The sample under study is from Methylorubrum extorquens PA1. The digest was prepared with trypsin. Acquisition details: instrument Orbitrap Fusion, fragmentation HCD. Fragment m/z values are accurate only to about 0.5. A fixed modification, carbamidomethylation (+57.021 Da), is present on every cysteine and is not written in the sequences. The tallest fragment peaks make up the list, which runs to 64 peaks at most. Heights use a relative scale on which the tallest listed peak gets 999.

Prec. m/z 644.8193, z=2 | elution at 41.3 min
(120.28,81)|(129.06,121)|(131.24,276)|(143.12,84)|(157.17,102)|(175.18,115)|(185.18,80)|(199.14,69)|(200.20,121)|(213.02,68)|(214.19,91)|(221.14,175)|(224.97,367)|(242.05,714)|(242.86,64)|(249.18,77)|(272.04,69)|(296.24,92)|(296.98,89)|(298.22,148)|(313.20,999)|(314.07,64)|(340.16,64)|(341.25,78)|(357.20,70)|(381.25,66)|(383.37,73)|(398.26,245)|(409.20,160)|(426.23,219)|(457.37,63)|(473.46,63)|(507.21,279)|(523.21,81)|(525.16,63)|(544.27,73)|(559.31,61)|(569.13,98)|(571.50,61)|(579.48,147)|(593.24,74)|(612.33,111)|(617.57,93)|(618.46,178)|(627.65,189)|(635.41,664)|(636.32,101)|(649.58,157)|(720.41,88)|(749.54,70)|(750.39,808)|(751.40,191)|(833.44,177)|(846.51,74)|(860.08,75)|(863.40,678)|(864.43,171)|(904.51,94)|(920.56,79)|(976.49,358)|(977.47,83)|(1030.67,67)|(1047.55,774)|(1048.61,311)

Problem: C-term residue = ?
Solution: R, that is, arginine.

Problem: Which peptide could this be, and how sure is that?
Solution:
1) IQALLDQGCDR (confidence 99%)

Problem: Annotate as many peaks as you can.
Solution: {"y1": 175.18, "y4": 507.21, "y5": 635.41, "y6": 750.39, "y7": 863.40, "y8": 976.49, "y9": 1047.55, "b2": 242.05, "b3": 313.20, "b4": 426.23, "y1-18": 157.17, "y7-17": 846.51, "y10-18^2": 579.48, "b3-17": 296.24, "b4-17": 409.20, "a2": 214.19, "a4": 398.26, "y5 isotope": 636.32, "y6 isotope": 751.40, "y7 isotope": 864.43, "y8 isotope": 977.47, "y9 isotope": 1048.61}

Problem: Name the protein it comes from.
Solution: Ferrochelatase (hemH, A0AAX3WL88), residues 142 to 152.